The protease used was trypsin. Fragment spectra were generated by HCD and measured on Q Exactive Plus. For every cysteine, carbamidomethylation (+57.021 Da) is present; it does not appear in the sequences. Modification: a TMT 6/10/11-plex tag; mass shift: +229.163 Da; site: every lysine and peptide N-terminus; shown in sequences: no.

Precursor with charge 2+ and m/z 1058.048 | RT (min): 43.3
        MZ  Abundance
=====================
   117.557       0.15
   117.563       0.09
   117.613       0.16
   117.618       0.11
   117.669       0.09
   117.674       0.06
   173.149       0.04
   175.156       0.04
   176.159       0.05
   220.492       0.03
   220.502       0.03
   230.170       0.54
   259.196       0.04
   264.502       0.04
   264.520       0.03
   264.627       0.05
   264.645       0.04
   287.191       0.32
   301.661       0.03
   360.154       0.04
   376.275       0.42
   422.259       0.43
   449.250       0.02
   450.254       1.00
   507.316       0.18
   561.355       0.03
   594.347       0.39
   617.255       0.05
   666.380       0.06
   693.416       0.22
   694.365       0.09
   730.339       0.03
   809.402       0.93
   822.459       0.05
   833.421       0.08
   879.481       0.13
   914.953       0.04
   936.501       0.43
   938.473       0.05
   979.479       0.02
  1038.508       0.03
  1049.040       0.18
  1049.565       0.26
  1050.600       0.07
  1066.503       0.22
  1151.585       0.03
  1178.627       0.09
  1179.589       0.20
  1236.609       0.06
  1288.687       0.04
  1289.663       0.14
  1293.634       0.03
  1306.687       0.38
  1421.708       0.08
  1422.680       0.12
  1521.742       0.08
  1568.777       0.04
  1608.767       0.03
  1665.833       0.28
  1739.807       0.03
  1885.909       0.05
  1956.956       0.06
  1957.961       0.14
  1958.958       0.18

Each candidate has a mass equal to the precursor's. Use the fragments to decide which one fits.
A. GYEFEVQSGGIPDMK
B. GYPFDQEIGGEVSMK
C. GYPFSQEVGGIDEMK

Which one? B, GYPFDQEIGGEVSMK. Matched fragment ions of the b and y series: 9 for A, 25 for B and 13 for C.

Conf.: 99%
Ions assigned: 450.25 is b_2, 809.40 is b_5, 230.17 is intact tag, 936.50 is y_7, 422.26 is a_2, 376.28 is y_1, 594.35 is y_3, 1306.69 is y_10, 287.19 is b_1, 1665.83 is y_13, 693.42 is y_4, 1066.50 is b_7, 1179.59 is b_8, 1049.04 is precursor-H2O^2, 507.32 is y_2, 1289.66 is y_10-NH3, 879.48 is y_6, 1422.68 is b_11, 1178.63 is y_9, 1521.74 is b_12, 1421.71 is y_11, 833.42 is y_13^2, 1236.61 is b_9, 617.26 is PFDQE internal, 822.46 is y_5, 1288.69 is y_10-H2O, 360.15 is PFD internal, 1568.78 is y_12, 914.95 is y_14^2, 259.20 is a_1, 1151.59 is a_8, 1608.77 is b_13, 1038.51 is a_7, 1739.81 is b_14, 1293.63 is b_10, 730.34 is PFDQEI internal